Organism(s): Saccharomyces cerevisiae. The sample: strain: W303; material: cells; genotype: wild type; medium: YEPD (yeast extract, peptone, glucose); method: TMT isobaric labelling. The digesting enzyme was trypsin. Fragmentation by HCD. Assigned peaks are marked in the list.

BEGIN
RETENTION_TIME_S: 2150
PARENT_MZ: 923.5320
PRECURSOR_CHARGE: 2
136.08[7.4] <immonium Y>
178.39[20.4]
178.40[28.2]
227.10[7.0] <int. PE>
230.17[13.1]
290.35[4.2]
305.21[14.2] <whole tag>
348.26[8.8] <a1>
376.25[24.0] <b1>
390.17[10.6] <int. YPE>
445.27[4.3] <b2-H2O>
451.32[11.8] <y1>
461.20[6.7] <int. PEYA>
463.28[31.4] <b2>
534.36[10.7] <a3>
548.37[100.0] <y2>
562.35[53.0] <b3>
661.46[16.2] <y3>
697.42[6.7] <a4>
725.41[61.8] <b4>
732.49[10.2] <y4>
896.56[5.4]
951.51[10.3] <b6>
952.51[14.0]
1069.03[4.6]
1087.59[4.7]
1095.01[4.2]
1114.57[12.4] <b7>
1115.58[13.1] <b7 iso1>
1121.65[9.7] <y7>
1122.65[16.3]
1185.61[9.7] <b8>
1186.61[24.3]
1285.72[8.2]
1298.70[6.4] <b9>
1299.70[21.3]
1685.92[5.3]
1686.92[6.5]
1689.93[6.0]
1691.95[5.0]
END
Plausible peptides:
- [TMTpro]-ASVYPEYALPK[TMTpro] (prob. 99%)
Mods: a TMTpro tag on the N-terminus and a TMTpro tag on K11; Chemical formula: C75[13C]14H138N14[15N]4O23; Theoretical neutral mass: 1845.0533 Da; Share of listed intensity explained: 70%; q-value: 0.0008; Termini: one end was not made by the enzyme